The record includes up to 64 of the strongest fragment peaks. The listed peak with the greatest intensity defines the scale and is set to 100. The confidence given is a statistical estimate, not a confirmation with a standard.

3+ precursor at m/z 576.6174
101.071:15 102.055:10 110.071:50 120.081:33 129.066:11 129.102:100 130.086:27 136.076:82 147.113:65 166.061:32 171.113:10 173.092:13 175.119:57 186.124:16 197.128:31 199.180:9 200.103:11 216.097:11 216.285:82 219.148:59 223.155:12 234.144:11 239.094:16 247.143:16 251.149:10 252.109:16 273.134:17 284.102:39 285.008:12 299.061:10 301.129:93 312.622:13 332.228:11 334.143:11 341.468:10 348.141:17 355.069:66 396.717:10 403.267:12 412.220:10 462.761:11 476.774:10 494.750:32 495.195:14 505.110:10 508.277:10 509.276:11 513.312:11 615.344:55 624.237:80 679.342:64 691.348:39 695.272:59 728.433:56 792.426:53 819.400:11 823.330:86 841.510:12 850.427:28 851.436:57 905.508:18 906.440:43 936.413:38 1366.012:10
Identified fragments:
y1 +K: 147.113
y3 +GK: 332.228
y4 +A: 403.267
y6 +M[+15.9949]E: 679.342
y7 +I: 792.426
y7^2: 396.717
y8 +I: 905.508
b2 +NH: 252.109
b4 +EN: 495.195
b5 +E: 624.237
b5^2: 312.622
b6 +A: 695.272
b6^2: 348.141
b7 +Q: 823.330
b8 +I: 936.413
y1-H2O: 129.102
y1-NH3: 130.086
y6-CH4SO: 615.344
y7-CH4SO: 728.433
y8-CH4SO: 841.510
y9-H2O^2: 508.277
b4-H2O^2: 239.094
Q immonium: 101.071
E immonium: 102.055
H immonium: 110.071
Leading candidate: NHENEAQIIM[+15.9949]EAGKK [confident, 99%]
Chemical formula: C71H118N22O26S | Error: -0.3 ppm | Share of listed intensity explained: 46% | Neutral mass: 1726.830 Da | Order not shown by the fragments: N1-H2, E3-N4, M10-E11, G13-K14

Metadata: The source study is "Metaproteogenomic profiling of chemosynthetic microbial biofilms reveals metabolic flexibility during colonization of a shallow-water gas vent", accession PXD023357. Experimental condition: organism: microbial mat metagenome (Epsilon- and Gammaproteobacteria); material: filamentous microbial biofilm; setting: shallow-water marine gas vent, about 3 m depth; extract: total protein, Laemmli buffer and urea, in-gel trypsin digest; method: label-free nanoLC-MS/MS, C18, Q Exactive HF, data-dependent acquisition. Enzyme: trypsin.